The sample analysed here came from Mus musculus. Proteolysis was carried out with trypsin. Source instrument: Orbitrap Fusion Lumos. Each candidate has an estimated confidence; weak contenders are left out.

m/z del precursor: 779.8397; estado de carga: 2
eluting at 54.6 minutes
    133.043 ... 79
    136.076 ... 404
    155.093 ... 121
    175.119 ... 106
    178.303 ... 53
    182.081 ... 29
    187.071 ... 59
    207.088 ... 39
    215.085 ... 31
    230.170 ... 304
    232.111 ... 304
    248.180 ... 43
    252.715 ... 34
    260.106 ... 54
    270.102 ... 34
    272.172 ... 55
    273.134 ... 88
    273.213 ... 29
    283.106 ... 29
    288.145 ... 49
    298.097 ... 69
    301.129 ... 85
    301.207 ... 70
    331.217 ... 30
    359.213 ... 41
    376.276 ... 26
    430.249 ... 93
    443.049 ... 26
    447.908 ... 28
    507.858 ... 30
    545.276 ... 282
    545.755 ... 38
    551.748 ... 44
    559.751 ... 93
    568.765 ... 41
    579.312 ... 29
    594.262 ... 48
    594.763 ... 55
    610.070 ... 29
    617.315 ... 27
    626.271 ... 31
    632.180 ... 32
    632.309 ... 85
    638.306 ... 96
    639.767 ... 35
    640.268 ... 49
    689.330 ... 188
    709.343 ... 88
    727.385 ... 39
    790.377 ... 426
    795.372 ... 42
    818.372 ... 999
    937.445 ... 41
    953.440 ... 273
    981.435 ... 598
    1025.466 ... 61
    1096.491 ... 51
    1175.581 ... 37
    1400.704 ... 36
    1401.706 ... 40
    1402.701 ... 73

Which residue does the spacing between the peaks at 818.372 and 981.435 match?
It works out to 163.063, which fits tyrosine (Y) (residue mass 163.063).

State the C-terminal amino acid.
Y, that is, tyrosine.

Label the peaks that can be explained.
182.08 = y1; 301.21 = b1; 430.25 = b2; 545.28 = b3; 632.31 = b4; 689.33 = b5; 818.37 = b6; 981.44 = b7; 559.75 = b8++; 639.77 = b9++; 273.21 = a1; 790.38 = a6; 953.44 = a7; 187.07 = GE internal; 232.11 = C[Carbamidomethyl]V-CO internal; 260.11 = C[Carbamidomethyl]V internal; 270.10 = HC[Carbamidomethyl]-CO internal; 273.13 = YH-CO internal; 298.10 = HC[Carbamidomethyl] internal; 301.13 = YH internal; 133.04 = imm C(cam); 136.08 = imm Y; 230.17 = intact tag; 640.27 = b9++ isotope

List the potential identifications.
[TMT6plex]-AEDSGEYHC[Carbamidomethyl]VY (high, 99%)

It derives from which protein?
Neuroplastin (Nptn, P97300), residues 209 to 219.

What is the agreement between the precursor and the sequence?
Compared with the calculated m/z (779.8377), the error amounts to +2.6 ppm.